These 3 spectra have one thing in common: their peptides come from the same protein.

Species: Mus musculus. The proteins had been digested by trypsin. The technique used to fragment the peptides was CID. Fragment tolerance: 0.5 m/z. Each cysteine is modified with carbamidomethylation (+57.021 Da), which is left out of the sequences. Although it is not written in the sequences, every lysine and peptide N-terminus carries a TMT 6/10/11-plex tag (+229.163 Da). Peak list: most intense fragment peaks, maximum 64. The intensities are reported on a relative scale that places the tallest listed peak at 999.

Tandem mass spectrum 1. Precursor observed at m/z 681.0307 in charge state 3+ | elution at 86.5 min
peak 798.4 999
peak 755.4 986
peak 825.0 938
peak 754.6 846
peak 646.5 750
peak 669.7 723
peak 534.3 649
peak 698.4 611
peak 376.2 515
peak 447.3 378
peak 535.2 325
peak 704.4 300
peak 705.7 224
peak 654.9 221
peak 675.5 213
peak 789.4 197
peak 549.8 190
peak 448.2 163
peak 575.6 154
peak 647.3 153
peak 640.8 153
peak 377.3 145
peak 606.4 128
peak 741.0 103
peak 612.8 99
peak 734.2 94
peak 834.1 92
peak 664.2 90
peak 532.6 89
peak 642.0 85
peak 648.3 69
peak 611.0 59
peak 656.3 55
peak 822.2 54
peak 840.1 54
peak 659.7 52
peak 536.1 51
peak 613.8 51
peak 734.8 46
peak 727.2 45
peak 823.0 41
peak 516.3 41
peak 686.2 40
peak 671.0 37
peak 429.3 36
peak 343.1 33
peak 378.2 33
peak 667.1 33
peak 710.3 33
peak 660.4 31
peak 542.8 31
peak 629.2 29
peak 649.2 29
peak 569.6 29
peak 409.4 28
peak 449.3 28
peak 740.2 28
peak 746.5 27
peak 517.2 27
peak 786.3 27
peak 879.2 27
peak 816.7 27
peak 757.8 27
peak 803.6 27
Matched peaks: 376.2 -> y(1) +K; 447.3 -> y(2) +A; 534.3 -> y(3) +S; 704.4 -> y(5) +GI; 612.8 -> b(9)++; 669.7 -> b(10)++ +L; 754.6 -> b(12)++ +GI; 516.3 -> y(3)-H2O; 377.3 -> y(1) isotope
Top hit: SNDYIGGCQLGISAK (high, 99%)

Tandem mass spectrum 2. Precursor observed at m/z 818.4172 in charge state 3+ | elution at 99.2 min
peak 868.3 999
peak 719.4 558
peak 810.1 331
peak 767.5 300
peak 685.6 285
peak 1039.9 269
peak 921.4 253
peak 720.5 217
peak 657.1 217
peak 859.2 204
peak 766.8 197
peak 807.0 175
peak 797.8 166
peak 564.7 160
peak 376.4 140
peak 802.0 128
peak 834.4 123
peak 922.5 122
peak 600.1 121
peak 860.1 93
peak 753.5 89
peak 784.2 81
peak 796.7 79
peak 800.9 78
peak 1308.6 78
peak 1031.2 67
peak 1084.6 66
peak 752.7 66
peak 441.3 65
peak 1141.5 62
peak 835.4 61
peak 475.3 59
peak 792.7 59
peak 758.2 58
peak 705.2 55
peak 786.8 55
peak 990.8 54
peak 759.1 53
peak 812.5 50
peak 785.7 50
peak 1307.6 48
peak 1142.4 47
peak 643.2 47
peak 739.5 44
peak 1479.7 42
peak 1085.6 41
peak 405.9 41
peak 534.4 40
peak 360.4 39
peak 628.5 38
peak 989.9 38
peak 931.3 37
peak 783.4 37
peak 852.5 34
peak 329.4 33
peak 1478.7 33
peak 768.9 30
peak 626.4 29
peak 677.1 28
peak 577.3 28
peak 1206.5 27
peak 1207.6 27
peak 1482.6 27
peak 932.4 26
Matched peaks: 376.4 -> y(1) +K; 475.3 -> y(2) +V; 719.4 -> y(4) +PF; 360.4 -> y(4)++; 834.4 -> y(5) +D; 921.4 -> y(6) +S; 1084.6 -> y(7) +Y; 1141.5 -> y(8) +G; 628.5 -> y(9)++ +N; 786.8 -> y(12)++ +MDA; 626.4 -> b(3) +CVH; 739.5 -> b(4) +L; 405.9 -> b(5)++ +A; 441.3 -> b(6)++ +A; 564.7 -> b(8)++ +MD; 600.1 -> b(9)++ +A; 657.1 -> b(10)++ +N; 685.6 -> b(11)++ +G; 766.8 -> b(12)++ +Y; 868.3 -> b(14)++ +SD; 989.9 -> b(16)++ +PF; 1039.9 -> b(17)++ +V; 810.1 -> b(13)++ or b(5); 859.2 -> b(14)-H2O++ or b(14)-NH3++; 812.5 -> prec-H2O+++; 720.5 -> y(4) isotope; 835.4 -> y(5) isotope; 922.5 -> y(6) isotope; 1085.6 -> y(7) isotope; 1142.4 -> y(8) isotope
Top hit: CVHLAAMDANGYSDPFVK (high, 99%)

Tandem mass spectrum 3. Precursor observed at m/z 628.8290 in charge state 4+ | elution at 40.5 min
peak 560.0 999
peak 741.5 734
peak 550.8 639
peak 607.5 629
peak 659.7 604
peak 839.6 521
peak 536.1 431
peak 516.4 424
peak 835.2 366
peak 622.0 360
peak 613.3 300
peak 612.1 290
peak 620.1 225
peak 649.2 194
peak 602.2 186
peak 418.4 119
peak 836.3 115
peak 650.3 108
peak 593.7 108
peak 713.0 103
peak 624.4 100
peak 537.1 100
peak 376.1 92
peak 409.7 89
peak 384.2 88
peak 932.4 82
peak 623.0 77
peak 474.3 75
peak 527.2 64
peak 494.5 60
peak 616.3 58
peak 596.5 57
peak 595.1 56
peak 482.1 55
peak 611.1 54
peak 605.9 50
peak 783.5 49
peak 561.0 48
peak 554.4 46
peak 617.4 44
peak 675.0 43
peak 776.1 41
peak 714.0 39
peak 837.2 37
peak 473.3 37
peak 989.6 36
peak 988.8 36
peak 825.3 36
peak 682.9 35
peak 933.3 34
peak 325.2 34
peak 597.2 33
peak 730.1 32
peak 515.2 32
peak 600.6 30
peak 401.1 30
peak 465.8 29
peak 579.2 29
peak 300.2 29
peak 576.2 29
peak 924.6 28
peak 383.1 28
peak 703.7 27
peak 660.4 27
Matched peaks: 376.1 -> y(1) +K; 536.1 -> y(2) +C; 649.2 -> y(3) +L; 835.2 -> y(4) +W; 418.4 -> y(4)++; 516.4 -> y(6)++ +PV; 825.3 -> y(11)++; 550.8 -> y(11)+++; 613.3 -> y(13)+++ +TS; 675.0 -> b(4); 741.5 -> b(11)++; 839.6 -> b(13)++ +PV; 560.0 -> b(13)+++; 932.4 -> b(14)++ +W; 622.0 -> b(14)+++; 659.7 -> b(15)+++ +L; 713.0 -> b(16)+++ +C; 537.1 -> y(2) isotope; 650.3 -> y(3) isotope; 836.3 -> y(4) isotope
Top hit: CGVETSNNRPHPVWLCK (high, 99%)

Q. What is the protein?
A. Rabphilin-3A (Rph3a, P47708).

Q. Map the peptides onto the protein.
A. CGVETSNNRPHPVWLCK (122-138), CVHLAAMDANGYSDPFVK (561-578), SNDYIGGCQLGISAK (634-648).

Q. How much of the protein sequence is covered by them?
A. Covered residues: 50/681 (7%).